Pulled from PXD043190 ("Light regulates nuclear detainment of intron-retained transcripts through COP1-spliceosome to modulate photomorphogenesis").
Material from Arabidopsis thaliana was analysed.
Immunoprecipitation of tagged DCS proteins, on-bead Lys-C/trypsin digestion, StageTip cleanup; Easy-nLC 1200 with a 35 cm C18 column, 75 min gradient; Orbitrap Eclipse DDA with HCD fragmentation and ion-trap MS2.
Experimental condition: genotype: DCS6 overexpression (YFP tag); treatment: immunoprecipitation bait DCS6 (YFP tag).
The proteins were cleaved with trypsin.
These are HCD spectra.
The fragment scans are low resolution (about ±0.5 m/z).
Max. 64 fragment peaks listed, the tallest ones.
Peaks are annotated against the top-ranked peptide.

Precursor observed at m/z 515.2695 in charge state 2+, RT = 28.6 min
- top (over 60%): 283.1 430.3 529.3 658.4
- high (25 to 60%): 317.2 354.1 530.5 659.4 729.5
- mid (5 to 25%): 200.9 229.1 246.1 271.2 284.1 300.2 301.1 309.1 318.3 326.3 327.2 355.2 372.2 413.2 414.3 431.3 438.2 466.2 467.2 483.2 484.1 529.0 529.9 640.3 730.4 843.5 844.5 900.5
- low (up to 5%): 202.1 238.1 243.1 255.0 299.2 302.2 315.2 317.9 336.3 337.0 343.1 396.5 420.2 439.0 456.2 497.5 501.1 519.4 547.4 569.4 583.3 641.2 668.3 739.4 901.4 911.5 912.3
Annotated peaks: {"y2-NH3": 229.1, "y2": 246.1, "b3-H2O": 283.1, "y3-H2O": 299.2, "y3-NH3": 300.2, "b3": 301.1, "y3": 317.2, "b4-H2O": 354.1, "b4": 372.2, "y4": 430.3, "y4 iso1": 431.3, "b5-H2O": 483.2, "b5": 501.1, "y5": 529.3, "y6-H2O": 640.3, "y6-H2O iso1": 641.2, "y6": 658.4, "y6 iso1": 659.4, "y7": 729.5, "y7 iso1": 730.4, "y8": 843.5, "y8 iso1": 844.5, "y9": 900.5, "y9 iso1": 901.4}
Assignment: EGNAEVIAAR (prob. 0.99)
PTMs: none | Molecular formula: C42H72N14O16 | Monoisotopic mass: 1028.5251 Da | Bond coverage: 8 of 9 | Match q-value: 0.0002 | Measured neutral mass: 1028.524 Da